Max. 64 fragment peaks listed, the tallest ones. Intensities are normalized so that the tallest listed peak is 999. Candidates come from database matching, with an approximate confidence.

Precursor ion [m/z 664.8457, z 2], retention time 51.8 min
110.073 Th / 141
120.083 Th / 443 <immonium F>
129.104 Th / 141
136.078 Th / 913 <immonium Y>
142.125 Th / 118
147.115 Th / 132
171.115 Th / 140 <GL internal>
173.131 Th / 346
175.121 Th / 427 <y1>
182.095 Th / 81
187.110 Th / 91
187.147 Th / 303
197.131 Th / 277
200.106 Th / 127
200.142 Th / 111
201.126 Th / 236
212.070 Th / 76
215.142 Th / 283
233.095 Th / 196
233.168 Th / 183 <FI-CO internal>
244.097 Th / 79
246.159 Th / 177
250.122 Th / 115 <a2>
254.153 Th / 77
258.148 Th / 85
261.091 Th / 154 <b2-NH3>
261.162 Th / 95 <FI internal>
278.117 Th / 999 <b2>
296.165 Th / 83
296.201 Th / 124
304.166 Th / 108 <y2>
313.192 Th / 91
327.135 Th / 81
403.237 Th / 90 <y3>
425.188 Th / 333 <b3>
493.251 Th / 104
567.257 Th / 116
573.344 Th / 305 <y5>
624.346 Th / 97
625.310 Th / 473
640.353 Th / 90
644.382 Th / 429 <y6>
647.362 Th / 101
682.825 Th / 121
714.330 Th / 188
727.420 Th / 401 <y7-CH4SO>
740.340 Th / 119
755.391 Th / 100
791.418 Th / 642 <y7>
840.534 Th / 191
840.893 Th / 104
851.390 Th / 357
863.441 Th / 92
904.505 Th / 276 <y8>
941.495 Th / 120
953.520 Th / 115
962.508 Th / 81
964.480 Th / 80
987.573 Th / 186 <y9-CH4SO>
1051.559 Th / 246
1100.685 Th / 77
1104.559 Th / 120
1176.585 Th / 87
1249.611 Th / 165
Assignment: YNFIM(ox)AGLVER, probability 0.99
Modified residues: oxidation on M5 | Error: +13.1 ppm | Protein: Cysteine desulfurase (CKN69_11450, A0A2R8A114) | Species: Carnobacterium divergens | Measured neutral mass: 1327.677 Da | Residues whose order the peaks leave open: Y1-N2, G7-L8
Likely also present: ITVSLDDPTSIHFYNDR, 3+, precursor 665.00. Ions: b2 215.142, y4 567.257, y5 714.330, y6 851.390, y7 964.480, y10 1249.611

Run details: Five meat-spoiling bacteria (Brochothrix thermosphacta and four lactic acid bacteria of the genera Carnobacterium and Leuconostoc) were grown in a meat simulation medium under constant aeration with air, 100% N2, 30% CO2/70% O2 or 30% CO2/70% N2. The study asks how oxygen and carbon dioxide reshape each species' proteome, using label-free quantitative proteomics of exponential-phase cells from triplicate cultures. Conditions of this sample: material: bacterial cells; medium: meat simulation medium; time: exponential growth phase. Proteolytic enzyme: trypsin. The fragmentation method was HCD, and the measurements were made on Q Exactive HF-X.